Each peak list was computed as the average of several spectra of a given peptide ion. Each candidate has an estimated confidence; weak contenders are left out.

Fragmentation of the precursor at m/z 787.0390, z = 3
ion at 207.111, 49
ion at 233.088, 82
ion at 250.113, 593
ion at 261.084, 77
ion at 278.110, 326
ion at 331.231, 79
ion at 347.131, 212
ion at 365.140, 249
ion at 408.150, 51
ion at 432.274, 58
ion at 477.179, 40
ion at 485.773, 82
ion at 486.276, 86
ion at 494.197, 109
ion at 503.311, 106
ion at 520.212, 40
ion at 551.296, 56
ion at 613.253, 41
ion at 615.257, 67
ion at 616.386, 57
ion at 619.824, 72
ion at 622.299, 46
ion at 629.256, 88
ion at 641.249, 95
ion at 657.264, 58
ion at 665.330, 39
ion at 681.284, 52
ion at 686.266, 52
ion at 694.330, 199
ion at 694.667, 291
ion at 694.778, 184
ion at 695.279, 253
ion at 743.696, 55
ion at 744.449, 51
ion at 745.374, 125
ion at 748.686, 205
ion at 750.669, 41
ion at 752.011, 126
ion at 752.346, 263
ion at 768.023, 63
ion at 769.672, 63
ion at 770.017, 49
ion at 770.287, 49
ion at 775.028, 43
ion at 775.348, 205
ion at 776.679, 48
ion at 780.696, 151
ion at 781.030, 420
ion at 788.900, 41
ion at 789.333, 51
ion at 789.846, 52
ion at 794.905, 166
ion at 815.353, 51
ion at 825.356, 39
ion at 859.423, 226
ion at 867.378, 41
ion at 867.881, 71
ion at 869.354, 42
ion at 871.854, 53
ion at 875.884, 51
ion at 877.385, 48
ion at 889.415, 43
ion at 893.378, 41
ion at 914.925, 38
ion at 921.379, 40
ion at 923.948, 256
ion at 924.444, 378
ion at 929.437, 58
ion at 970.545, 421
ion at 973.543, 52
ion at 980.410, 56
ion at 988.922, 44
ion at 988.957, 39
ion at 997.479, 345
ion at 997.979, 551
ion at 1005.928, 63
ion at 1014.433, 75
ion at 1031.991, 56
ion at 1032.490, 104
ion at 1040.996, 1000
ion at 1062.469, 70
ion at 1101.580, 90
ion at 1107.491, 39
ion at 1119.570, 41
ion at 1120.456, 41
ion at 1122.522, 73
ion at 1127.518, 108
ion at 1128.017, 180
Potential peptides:
#1 NYSFEEVN(+0.98)HHMPEQLATIAK: 99%
Modifications: deamidation on N8 | Formula: C104H155N27O34S | Backbone bonds with an ion: 14 of 19 | Stretches of unproven order: N1-Y2, N8-H9, P12-E13, I18-K20
Explained peaks:
ion	m/z
a(2)+	250.113
b(2)-NH3+	261.084
b(2)+	278.110
y(3)+	331.231
b(3)-H2O+	347.131
b(3)+	365.140
y(4)+	432.274
y(9)++	485.773
y(9)++ iso1	486.276
b(4)-H2O+	494.197
y(5)+	503.311
y(10)++	551.296
a(5)+	613.253
y(6)+	616.386
y(11)++	619.824
b(5)+	641.249
b(11)-H2O++	686.266
y(18)+++	694.667
b(11)++	695.279
y(7)+	744.449
b(6)+	770.287
precursor-H2O+++	781.030
b(7)+	869.354
y(16)++	924.444
y(9)+	970.545
y(17)-H2O++	988.957
y(17)++	997.979
b(17)-H2O++	1005.928
y(18)-H2O++	1032.490
b(18)-H2O++	1062.469
y(10)+	1101.580

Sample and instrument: The origin of the sample is Zea mays. The spectra were recorded with CID fragmentation.